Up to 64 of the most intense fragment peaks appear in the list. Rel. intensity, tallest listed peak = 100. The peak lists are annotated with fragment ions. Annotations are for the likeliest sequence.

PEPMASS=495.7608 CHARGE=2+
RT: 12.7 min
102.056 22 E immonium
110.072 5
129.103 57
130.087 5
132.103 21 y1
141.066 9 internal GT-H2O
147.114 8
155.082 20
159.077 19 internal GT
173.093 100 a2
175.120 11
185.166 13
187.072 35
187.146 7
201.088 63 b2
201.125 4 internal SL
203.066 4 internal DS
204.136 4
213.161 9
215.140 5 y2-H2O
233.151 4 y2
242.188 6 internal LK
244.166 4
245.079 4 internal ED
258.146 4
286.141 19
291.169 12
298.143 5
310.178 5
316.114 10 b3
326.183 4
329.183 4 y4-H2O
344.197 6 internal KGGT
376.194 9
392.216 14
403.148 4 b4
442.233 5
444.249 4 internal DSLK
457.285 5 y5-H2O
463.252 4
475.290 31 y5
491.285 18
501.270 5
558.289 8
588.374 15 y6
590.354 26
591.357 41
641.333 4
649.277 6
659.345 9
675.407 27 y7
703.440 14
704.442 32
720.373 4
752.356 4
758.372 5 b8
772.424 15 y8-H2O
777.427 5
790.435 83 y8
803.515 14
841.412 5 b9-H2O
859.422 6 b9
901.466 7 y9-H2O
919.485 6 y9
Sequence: AEDSLKGGTL
Assignment confidence: 0.99
Chemical formula: C41H71N11O17
Share of listed intensity explained: 52%
Backbone bonds with an ion: 7 of 9
Protein: Small acid-soluble spore protein, alpha/beta-type, conserved site (DEACI_1939, A0A8S0Y2W3)
Species: Acididesulfobacillus acetoxydans
Measured neutral mass: 989.507 Da
Residues whose order the peaks leave open: K6-G8
Probable second peptide in the scan: GEVIVVTSGK, charge 2, m/z 494.79; its peaks: y1 147.114, b2 187.072, y2 204.136, b3 286.141, y3 291.169, y4 392.216, y5 491.285, y6 590.354, y7 703.440

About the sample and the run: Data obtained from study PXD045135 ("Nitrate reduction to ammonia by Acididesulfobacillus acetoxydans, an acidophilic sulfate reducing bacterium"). Organism: Acididesulfobacillus acetoxydans. Sample details: strain: DSM 29876; material: cells; medium: anoxic basal medium with glycerol and yeast extract; time: mid-exponential phase; treatment: nitrate as electron acceptor (20 mM nitrate). Proteolysis: trypsin. Instrument: Orbitrap Exploris 480, HCD.